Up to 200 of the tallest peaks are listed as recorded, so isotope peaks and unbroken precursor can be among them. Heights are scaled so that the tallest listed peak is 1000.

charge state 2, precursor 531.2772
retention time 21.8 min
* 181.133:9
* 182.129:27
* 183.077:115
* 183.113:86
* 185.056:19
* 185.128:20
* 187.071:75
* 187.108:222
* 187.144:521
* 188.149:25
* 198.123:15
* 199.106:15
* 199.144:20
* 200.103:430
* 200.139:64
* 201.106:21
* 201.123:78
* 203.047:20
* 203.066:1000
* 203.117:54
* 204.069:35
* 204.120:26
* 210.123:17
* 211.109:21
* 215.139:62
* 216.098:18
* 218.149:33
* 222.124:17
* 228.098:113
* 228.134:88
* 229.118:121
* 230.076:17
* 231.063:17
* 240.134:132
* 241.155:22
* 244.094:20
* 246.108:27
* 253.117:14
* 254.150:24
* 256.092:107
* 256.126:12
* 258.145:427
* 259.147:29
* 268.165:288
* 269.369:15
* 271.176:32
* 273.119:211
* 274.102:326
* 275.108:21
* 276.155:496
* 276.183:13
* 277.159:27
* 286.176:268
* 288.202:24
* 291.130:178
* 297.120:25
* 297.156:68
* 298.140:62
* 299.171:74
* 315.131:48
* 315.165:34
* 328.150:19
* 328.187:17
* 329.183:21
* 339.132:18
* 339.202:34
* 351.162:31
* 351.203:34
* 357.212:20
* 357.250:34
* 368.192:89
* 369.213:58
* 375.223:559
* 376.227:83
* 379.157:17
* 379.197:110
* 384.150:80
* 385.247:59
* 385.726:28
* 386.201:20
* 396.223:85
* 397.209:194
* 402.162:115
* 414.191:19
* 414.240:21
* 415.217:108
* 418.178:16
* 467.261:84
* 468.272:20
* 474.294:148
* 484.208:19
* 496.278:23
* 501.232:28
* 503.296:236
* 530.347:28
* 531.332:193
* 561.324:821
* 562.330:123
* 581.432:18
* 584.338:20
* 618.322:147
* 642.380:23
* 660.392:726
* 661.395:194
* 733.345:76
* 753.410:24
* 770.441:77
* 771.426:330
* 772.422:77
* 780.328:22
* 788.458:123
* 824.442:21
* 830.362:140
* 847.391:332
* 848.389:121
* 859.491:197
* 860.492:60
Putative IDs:
* SDAQVSVVEK	99%
Theoretical neutral mass: 1060.5401 Da | Mass error: -0.2 ppm | Intensity explained: 66% | Cleavages seen: 7 of 9 | From protein: Uncharacterized protein (LMXM_24_1310, E9AWX3) | Protein positions: 6-15 | Species: Leishmania mexicana | Residues whose order the peaks leave open: S1-D2, E9-K10
What each peak is: 185.056 -> b(2)-H2O, 187.071 -> int. DA, 187.108 -> int. VS, 199.144 -> int. VV, 200.103 -> int. AQ, 200.139 -> int. QV-CO, 201.106 -> int. AQ isotope, 201.123 -> int. VE-CO, 203.066 -> b(2), 204.069 -> b(2) isotope, 211.109 -> int. VE-H2O, 228.134 -> int. QV, 229.118 -> int. VE, 246.108 -> a(3), 256.092 -> b(3)-H2O, 258.145 -> y(2)-H2O, 259.147 -> y(2)-H2O isotope, 268.165 -> int. VSV-H2O, 274.102 -> b(3), 275.108 -> b(3) isotope, 276.155 -> y(2), 277.159 -> y(2) isotope, 286.176 -> int. VSV, 297.156 -> int. QVS-H2O, 299.171 -> int. AQV, 315.131 -> int. DAQ, 315.165 -> int. QVS, 328.187 -> int. VVE, 357.212 -> y(3)-H2O, 375.223 -> y(3), 376.227 -> y(3) isotope, 384.150 -> b(4)-H2O, 385.247 -> int. VSVV, 385.726 -> y(7)-H2O²⁺, 386.201 -> int. AQVS, 402.162 -> b(4), 415.217 -> int. SVVE, 474.294 -> y(4), 484.208 -> b(5)-NH3, 501.232 -> b(5), 561.324 -> y(5), 562.330 -> y(5) isotope, 642.380 -> y(6)-H2O, 660.392 -> y(6), 661.395 -> y(6) isotope, 770.441 -> y(7)-H2O, 771.426 -> y(7)-NH3, 788.458 -> y(7), 859.491 -> y(8), 860.492 -> y(8) isotope

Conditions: Sample organism: Leishmania mexicana MHOM/GT/2001/U1103. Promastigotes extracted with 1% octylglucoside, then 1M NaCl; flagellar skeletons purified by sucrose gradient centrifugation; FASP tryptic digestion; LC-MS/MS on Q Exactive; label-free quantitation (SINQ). Conditions of this sample: strain: MHOM/GT/2001/U1103 Cas9 T7; material: flagellar skeletons (axonemes) of promastigotes; genotype: parental (Cas9 T7); extract: detergent- and salt-insoluble flagellar skeleton fraction. Digestion enzyme: trypsin. Recorded with HCD fragmentation (instrument: Q Exactive).